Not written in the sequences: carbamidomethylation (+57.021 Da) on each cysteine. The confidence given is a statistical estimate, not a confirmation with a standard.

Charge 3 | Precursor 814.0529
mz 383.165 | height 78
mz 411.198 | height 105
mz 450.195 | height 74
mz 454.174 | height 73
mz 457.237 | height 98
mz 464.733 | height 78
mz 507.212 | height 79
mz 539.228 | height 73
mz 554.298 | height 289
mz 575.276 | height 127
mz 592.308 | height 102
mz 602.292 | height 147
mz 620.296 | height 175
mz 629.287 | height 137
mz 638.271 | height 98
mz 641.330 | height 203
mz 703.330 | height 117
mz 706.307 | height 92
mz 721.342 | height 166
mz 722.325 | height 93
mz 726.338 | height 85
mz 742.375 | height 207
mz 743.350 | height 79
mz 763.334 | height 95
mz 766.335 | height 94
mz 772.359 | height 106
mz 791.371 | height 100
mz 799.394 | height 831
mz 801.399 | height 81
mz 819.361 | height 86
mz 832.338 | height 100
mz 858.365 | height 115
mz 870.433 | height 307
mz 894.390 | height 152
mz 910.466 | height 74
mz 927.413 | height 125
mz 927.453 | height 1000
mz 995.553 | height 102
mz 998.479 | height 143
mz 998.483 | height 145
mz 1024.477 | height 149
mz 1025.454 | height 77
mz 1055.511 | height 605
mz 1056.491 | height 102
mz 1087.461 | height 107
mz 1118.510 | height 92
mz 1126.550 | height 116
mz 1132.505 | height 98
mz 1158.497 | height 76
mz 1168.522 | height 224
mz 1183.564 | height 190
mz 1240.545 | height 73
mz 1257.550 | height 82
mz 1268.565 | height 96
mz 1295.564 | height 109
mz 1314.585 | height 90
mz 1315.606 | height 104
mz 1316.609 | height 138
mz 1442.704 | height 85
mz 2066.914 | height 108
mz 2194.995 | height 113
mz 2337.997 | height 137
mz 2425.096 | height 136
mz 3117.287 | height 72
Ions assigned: 554.298 y6, 641.330 y7, 742.375 y8, 799.394 y9, 870.433 y10, 927.453 y11, 998.483 y12, 1055.511 y13, 1126.550 y14, 1183.564 y15, 457.237 b4, 620.296 b5, 721.342 b6, 1257.550 b12, 1314.585 b13, 2066.914 y24-H2O, 2194.995 y25-H2O, 602.292 b5-H2O, 703.330 b6-H2O, 1025.454 b9-NH3, 1168.522 b11-H2O, 1240.545 b12-NH3
Best candidate: VQQTYTSSFSGAGAGAGAGTSGPAGPR
Probability correct: 0.99
Precursor mass error: -1.9 ppm | Backbone bonds with an ion: 13 of 26 | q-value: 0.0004 | Protein match: Fibroin 1 (A0A8K1W2I3) | Stretches of unproven order: V1-T4, S7-A12, G22-R27

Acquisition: Proteins were subjected to digestion with trypsin. What were the spectra measured on? timsTOF Pro.